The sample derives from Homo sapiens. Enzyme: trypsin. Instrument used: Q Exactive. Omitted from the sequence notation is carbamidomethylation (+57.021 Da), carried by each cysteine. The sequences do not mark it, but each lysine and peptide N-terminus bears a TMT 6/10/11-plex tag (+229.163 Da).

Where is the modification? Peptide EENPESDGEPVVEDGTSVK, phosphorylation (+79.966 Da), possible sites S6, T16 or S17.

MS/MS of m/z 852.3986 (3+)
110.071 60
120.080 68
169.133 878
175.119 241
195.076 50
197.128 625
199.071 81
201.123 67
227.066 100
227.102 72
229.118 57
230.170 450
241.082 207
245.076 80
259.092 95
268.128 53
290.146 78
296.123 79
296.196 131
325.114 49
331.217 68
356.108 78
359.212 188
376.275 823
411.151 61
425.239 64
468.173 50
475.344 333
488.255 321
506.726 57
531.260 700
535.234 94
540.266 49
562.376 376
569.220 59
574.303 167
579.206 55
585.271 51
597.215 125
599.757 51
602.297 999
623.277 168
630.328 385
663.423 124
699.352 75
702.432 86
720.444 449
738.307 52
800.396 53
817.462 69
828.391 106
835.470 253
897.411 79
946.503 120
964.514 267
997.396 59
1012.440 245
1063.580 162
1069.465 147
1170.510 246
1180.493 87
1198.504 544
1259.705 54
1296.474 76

What is seen for y5 at 720.444, y6 at 835.470 and y7 at 964.514 fits S6 and does not fit T16. Take y3 at 562.376, y5 at 720.444 and y7 at 964.514: this evidence fits S6 and not S17. The site is S6, that is, EENPES[Phospho]DGEPVVEDGTSVK.

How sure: very strong
Peak labels: {"376.28": "y1", "475.34": "y2", "562.38": "y3", "663.42": "y4", "720.44": "y5", "835.47": "y6", "964.51": "y7", "1063.58": "y8", "1259.71": "y10", "359.21": "b1", "488.26": "b2", "602.30": "b3", "699.35": "b4", "828.39": "b5", "1296.47": "b9", "702.43": "y5-18", "817.46": "y6-18", "946.50": "y7-18", "585.27": "b3-17", "897.41": "b6-98", "1012.44": "b7-98", "1069.47": "b8-98", "1198.50": "b9-98", "331.22": "a1", "574.30": "a3", "800.40": "a5", "169.13": "PV-28 internal", "197.13": "PV internal", "201.12": "VE-28 internal", "227.07": "ED-18 internal", "227.10": "PE internal", "229.12": "VE internal", "245.08": "ED internal", "296.20": "PVV internal", "425.24": "EPVV internal", "540.27": "PVVED internal", "230.17": "cleaved tag"}